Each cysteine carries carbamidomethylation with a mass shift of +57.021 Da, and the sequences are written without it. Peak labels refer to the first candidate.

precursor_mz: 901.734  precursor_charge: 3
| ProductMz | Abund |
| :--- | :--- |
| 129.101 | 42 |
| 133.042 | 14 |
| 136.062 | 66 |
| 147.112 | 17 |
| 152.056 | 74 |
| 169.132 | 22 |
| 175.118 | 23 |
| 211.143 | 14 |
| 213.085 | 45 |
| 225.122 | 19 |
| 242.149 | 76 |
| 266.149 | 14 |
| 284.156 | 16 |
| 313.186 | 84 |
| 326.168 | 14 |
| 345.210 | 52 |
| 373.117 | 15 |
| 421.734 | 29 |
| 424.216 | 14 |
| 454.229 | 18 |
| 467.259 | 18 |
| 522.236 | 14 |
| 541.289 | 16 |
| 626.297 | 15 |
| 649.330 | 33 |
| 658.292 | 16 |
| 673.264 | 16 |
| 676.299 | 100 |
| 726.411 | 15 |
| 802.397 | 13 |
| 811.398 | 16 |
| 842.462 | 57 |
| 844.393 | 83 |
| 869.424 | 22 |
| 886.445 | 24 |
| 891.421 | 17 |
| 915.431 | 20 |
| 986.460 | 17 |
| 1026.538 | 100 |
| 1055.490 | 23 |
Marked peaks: y1 (147.11) | y3 (345.21) | y6 (676.30) | b2 (242.15) | b3 (313.19) | b7 (726.41) | b8 (886.45) | y1-H2O (129.10) | y6-H2O (658.29) | y8-H3PO4 (844.39) | y9-H3PO4 (915.43) | y10-H3PO4 (986.46) | b2-NH3 (225.12) | b8-NH3 (869.42) | int PD (213.09) | int PDL (326.17) | int CPD (373.12) | int PDLQ (454.23) | imm(C(cam)) (133.04)
Assignment: IQALQTACPDLQLS[Phospho]AAS[Phospho]VGNCPTK
Confidence: 0.90
Alternative assignments: nothing close
Theoretical neutral mass: 2702.1846 Da | Share of listed intensity explained: 53% | Bond coverage: 7 of 23 | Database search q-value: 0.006 | Protein: Pericentriolar material 1 protein (PCM1, Q15154) | Location: 763-786 | Measured neutral mass: 2702.180 Da

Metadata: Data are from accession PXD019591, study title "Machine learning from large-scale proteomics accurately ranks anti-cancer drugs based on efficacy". Species: Homo sapiens. Proteolytic enzyme: trypsin. Mass spectrometer used: Q Exactive Plus.